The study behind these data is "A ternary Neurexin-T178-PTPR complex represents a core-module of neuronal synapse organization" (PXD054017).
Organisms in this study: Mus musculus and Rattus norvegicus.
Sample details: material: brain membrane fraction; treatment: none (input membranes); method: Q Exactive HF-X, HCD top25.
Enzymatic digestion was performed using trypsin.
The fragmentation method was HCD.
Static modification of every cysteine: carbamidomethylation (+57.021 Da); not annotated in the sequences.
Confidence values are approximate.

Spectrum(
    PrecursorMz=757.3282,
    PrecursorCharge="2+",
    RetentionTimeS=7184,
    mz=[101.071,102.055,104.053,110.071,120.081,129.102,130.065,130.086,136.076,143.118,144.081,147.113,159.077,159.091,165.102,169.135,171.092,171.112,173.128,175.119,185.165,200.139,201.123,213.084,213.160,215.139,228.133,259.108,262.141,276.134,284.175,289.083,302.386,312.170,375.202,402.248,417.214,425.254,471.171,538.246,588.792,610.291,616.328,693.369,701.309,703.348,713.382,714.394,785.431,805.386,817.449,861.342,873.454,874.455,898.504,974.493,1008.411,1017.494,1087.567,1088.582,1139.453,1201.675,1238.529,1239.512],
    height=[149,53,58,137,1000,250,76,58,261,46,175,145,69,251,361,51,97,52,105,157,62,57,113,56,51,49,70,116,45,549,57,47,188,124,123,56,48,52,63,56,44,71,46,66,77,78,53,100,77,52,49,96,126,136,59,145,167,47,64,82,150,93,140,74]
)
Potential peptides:
- FQVMFCYFEDK (0.99)
Elemental formula: C71H96N14O19S2
Calculated mass: 1512.6418 Da
Precursor error: +0.1 ppm
Share of listed intensity explained: 48%
Neutral mass: 1512.642 Da
Order taken from the database: F1-Q2, F8-E9
Ion assignments:
- imm Q, 101.071
- imm E, 102.055
- imm M, 104.053
- imm F, 120.081
- y1-H2O, 129.102
- y1-NH3, 130.086
- imm Y, 136.076
- y1, 147.113
- b2-NH3, 259.108
- y2, 262.141
- b2, 276.134
- b3, 375.202
- internal FCY, 471.171
- y4, 538.246
- y5, 701.309
- y6, 861.342
- y7, 1008.411
- y8, 1139.453
- y9, 1238.529
- y9 M+1, 1239.512